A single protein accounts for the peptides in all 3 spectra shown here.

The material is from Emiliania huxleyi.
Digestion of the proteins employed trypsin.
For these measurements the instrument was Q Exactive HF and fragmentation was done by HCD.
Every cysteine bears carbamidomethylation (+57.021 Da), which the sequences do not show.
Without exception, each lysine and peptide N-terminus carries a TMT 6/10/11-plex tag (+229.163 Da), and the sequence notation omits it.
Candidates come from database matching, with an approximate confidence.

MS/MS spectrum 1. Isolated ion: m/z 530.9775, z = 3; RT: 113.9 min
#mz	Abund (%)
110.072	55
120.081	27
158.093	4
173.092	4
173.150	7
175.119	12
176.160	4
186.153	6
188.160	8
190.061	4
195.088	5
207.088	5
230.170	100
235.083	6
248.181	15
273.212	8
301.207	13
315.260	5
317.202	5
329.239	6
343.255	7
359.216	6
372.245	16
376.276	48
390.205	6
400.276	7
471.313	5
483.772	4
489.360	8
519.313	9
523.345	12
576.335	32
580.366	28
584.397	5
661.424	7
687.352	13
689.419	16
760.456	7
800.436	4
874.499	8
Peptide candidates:
1) AAFGLANHGFK (99%)
Matched peaks:
intact tag 230.170
imm. H 110.072
y1 376.276
b4 576.335
y3 580.366
imm. F 120.081
b5 689.419
b2 372.245
b1 301.207
y2 523.345
b3 519.313
a1 273.212
b7 874.499
a5 661.424
b6 760.456
y4^2 359.216
internal HG 195.088

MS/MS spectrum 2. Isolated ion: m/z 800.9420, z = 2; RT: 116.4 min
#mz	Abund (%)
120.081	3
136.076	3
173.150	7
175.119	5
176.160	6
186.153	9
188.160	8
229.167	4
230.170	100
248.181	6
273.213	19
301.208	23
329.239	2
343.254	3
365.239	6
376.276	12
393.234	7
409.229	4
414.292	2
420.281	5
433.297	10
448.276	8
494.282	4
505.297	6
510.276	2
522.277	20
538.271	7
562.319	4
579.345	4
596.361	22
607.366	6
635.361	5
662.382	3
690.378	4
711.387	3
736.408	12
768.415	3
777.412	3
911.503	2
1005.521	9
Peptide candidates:
1) AFGGQSLDYGK (99%)
Matched peaks:
intact tag 230.170
b1 301.208
y3 596.361
a1 273.213
y1 376.276
y2 433.297
b8 1005.521
b2 448.276
b3 505.297
a2 420.281
b4 562.319
b5 690.378
a5 662.382
imm. F 120.081
imm. Y 136.076
b6 777.412
y4 711.387
y6 911.503

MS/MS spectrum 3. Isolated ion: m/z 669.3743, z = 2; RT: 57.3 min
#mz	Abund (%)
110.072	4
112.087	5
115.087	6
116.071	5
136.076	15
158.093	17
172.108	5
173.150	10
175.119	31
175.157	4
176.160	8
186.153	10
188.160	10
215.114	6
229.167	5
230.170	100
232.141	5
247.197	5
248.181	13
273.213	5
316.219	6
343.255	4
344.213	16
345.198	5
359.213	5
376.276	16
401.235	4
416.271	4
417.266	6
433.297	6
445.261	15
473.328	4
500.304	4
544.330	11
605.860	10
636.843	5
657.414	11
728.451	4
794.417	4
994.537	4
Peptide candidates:
1) NTVLATGGYGR (99%)
Matched peaks:
intact tag 230.170
y1 175.119
y1-NH3 158.093
b1 344.213
imm. Y 136.076
b2 445.261
b3 544.330
b4 657.414
y2-NH3 215.114
a1 316.219
a2 417.266
y2 232.141
imm. R-NH3 112.087
b5 728.451
y10 994.537
y8 794.417

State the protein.
succinate dehydrogenase (EMIHUDRAFT_450514, R1EUN2).

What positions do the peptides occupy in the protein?
AAFGLANHGFK (46-56), AFGGQSLDYGK (142-152), NTVLATGGYGR (246-256).

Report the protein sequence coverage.
33/615 residues (5%).